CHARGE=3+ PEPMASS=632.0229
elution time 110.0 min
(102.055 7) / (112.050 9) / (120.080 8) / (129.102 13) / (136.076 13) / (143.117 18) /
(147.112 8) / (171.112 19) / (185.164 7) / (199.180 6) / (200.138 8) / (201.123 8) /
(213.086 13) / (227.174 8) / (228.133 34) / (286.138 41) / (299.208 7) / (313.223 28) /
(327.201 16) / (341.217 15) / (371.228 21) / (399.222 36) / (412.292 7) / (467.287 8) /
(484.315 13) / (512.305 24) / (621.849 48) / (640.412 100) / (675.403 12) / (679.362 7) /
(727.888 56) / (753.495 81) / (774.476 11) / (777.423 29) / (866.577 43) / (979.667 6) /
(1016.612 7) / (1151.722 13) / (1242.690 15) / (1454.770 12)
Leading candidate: LGGIVPDPEEIVSALKEK
Posterior probability: 0.99
Other possibilities: nothing close
Calculated monoisotopic mass: 1893.0459 Da | Precursor error: +0.5 ppm | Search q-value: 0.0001 | Precursor neutral mass: 1893.047 Da | Residues whose order the peaks leave open: L1-G2, P8-I11, S13-E17
Marked peaks: immonium E = 102.06 | y1-H2O = 129.10 | a2 = 143.12 | y1 = 147.11 | b2 = 171.11 | a3 = 200.14 | b3 = 228.13 | a4 = 313.22 | GGIV internal = 327.20 | b4 = 341.22 | LKE internal = 371.23 | y11²⁺ = 621.85 | y6 = 675.40 | y12²⁺ = 679.36 | y13²⁺ = 727.89 | y7 = 774.48 | y14²⁺ = 777.42 | y11 = 1242.69 | y13 = 1454.77
Probably co-isolated: IGDLILPIAAIR (2+), giving b3 = 286.14 | b4 = 399.22 | b5 = 512.31 | y6 = 640.41 | y7 = 753.50 | y8 = 866.58 | y9 = 979.67

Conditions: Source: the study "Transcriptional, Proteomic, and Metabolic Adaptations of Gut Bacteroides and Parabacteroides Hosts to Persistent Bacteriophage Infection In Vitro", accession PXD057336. For digestion, trypsin was used. Run on Orbitrap Exploris 480, fragmented with HCD.